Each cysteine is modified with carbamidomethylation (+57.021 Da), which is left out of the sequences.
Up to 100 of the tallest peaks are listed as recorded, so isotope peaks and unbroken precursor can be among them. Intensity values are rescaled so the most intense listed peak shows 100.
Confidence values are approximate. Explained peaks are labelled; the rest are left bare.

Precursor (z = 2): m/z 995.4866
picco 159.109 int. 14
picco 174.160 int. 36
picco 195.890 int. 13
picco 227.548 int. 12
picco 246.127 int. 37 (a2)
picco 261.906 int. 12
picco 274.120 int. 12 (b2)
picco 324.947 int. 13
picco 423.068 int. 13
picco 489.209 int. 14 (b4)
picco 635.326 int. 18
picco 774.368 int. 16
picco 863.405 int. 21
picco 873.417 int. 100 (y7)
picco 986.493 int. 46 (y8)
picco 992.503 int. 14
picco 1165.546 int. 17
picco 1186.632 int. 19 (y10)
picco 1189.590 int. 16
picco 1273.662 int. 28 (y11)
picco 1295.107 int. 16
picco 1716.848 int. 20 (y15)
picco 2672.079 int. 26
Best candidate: CINTDLSSILPEELEEK [high, 90%]
Mods: only the fixed ones; Formula: C84H140N20O33S; Bonds covered: 6 of 16; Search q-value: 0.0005; Source protein: Nop domain-containing protein (nol-58, O45012); Location: 215-231; Measured neutral mass: 1988.959 Da

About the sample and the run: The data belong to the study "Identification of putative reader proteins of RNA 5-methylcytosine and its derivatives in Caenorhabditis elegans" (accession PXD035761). The specimen is from Caenorhabditis elegans. Sample conditions: material: whole worm lysate, RNA bait pulldown; time: gravid adult; medium: NGM plates with E. coli HB101. The protease used was trypsin. Mass spectrometer: Q Exactive. Where isotope peaks gave a fragment's charge, it was converted to its singly charged m/z.